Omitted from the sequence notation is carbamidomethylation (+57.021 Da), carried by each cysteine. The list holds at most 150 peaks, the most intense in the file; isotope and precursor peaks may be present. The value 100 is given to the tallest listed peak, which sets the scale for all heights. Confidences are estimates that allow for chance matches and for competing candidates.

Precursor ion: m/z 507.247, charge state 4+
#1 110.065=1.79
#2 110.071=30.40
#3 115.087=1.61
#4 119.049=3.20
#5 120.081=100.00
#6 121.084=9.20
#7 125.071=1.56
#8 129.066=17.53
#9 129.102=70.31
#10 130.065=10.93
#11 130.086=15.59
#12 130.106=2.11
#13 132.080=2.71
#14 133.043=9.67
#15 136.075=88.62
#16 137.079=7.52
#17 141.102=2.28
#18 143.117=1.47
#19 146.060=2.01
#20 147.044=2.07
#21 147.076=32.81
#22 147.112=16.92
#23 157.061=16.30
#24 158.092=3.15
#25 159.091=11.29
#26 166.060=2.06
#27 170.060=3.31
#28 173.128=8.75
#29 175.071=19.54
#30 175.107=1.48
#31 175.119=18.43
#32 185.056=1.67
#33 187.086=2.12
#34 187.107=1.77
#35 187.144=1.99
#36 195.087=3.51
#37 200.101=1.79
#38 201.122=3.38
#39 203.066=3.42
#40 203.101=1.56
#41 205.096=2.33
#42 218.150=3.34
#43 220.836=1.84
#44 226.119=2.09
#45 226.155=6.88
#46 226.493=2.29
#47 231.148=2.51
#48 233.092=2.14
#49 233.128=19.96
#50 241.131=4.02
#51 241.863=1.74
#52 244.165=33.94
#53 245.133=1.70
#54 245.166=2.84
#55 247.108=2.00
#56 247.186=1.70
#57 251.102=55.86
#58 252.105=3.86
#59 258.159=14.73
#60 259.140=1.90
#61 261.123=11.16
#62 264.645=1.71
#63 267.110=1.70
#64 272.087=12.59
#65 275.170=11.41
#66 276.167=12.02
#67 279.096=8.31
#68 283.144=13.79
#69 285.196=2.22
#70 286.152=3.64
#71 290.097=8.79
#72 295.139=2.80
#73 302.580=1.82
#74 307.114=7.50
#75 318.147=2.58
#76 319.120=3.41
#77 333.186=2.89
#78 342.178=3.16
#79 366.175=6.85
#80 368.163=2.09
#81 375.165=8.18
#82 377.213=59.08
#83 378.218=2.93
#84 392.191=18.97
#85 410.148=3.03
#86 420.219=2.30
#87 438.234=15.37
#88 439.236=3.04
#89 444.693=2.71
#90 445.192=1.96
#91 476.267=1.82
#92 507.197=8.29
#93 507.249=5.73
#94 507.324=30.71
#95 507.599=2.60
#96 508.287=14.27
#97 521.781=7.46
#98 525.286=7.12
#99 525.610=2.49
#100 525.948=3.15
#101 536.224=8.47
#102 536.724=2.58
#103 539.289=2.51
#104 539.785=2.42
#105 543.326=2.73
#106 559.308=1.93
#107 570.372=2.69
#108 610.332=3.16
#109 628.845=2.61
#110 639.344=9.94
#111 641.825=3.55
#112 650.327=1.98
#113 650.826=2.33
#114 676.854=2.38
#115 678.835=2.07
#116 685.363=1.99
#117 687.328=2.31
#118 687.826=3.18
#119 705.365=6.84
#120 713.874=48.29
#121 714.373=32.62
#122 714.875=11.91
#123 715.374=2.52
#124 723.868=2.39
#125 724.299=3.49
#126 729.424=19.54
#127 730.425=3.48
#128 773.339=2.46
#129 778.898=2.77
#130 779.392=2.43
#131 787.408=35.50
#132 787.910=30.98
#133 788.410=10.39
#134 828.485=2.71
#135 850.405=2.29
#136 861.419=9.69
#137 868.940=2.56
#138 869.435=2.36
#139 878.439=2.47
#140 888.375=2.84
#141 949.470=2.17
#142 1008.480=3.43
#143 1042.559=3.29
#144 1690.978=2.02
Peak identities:
120.081,imm(F)
121.084,imm(F) iso1
129.066,int. GA
129.102,y1-H2O
130.086,y1-NH3
130.106,y1-H2O iso1
136.075,imm(Y)
137.079,imm(Y) iso1
147.076,a2
147.112,y1
157.061,b2-H2O
175.071,b2
185.056,int. SD-H2O
201.122,y2-NH3
203.066,int. SD
205.096,int. FG
218.150,y2
251.102,int. DY-CO
252.105,int. DY-CO iso1
272.087,b3-H2O
275.170,y3
279.096,int. DY
290.097,b3
368.163,int. YFG
438.234,y4
439.236,int. FKY
507.249,prec++++
521.781,y9++
676.854,y12-NH3++
685.363,y12++
705.365,y13-NH3++
713.874,y13++
714.373,y13++ iso1
714.875,y13++ iso2
715.374,y13++ iso3
778.898,y14-NH3++
787.408,y14++
787.910,y14++ iso1
788.410,y14++ iso2
868.940,y15++
869.435,y15++ iso1
1042.559,y9
Ranking: {"SSDYFGNGRVTEFKYGAK": "high"}
Chemical formula: C91H132N24O29; Explained intensity: 55%; Measured neutral mass: 2024.959 Da; Order taken from the database: N7-R9, V10-K14

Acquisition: Source organism: Homo sapiens. The sample: material: urine; clinical group: healthy; extract: protein fraction (ultrafiltration retentate, digested); fraction: fraction 7-9; method: LC-MS/MS, Q Exactive. For these spectra the fragmentation method was HCD.